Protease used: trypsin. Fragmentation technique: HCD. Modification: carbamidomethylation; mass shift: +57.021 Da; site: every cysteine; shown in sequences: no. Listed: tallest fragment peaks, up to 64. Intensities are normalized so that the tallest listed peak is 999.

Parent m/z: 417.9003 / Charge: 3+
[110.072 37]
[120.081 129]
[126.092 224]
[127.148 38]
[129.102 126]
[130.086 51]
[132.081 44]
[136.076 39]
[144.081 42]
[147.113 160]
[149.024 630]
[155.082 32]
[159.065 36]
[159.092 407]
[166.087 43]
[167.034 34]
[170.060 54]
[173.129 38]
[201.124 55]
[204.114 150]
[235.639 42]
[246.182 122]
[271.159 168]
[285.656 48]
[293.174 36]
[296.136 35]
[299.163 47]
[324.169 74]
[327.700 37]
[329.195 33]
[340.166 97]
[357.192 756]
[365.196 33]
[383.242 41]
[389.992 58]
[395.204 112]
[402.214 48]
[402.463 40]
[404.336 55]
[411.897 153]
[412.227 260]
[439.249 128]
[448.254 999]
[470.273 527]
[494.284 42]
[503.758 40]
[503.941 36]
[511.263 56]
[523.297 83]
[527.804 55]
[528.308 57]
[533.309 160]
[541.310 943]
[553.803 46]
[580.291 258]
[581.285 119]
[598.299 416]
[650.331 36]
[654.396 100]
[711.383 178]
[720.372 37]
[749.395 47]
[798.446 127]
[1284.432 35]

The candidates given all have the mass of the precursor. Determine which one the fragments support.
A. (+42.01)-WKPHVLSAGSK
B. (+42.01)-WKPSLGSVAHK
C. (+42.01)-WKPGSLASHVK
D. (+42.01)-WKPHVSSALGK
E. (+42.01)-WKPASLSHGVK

C; (+42.01)-WKPGSLASHVK. Matched ions (b and y): 4 for A, 7 for B, 16 for C, 4 for D and 6 for E.

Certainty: 99%
Fragment assignments: y1 147.113, y2 246.182, y3 383.242, y4 470.273, y4++ 235.639, y5 541.310, y5++ 271.159, y6 654.396, y6++ 327.700, y8 798.446, y9++ 448.254, b2 357.192, b4 511.263, b5 598.299, b6 711.383, b9++ 503.758, y1-H2O 129.102, y1-NH3 130.086, y5-H2O 523.297, y9-H2O++ 439.249, b2-NH3 340.166, b5-H2O 580.291, a2 329.195, parent-H2O+++ 411.897, parent-NH3+++ 412.227, int PG 155.082, int SL-CO 173.129, int SL 201.124, int ASH 296.136, int SHV 324.169, int ASHV 395.204, Imm-H 110.072, Imm-W 159.092